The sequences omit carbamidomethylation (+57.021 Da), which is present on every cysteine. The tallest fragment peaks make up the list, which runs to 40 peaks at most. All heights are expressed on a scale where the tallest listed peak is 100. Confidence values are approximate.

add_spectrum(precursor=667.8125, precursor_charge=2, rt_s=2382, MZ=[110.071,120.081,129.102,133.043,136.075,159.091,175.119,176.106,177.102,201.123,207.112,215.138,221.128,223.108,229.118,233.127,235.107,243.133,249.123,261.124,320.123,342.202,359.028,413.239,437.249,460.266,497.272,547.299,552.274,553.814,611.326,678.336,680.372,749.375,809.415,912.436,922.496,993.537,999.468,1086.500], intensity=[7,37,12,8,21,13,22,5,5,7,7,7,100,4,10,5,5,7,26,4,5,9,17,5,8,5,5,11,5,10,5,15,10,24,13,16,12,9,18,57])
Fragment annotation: y1 +R 175.119 | y3 +WV 460.266 | y4 +S 547.299 | y5 +M 678.336 | y6 +A 749.375 | y7 +Y 912.436 | y8 +S 999.468 | y9 +S 1086.500 | b2 +TF 249.123 | a2 221.128 | int FS-CO 207.112 | int FS 235.107 | immonium F 120.081 | immonium Y 136.075 | immonium W 159.091
Proposed peptides: {"TFSSYAMSWVR": "99%"}
Modifications: none
Elemental formula: C61H87N15O17S
Monoisotopic mass: 1333.6125 Da
Error: -1.5 ppm
Cleavages seen: 8 of 10
Organism: Homo sapiens
Measured neutral mass: 1333.610 Da
Order taken from the database: T1-F2, W9-V10

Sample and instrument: Sample organism: Homo sapiens. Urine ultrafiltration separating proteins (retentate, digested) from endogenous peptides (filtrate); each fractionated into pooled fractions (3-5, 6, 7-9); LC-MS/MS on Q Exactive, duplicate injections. Experimental condition: material: urine; clinical group: healthy; extract: protein fraction (ultrafiltration retentate, digested); fraction: fraction 6; method: LC-MS/MS, Q Exactive. The fragmentation method was HCD.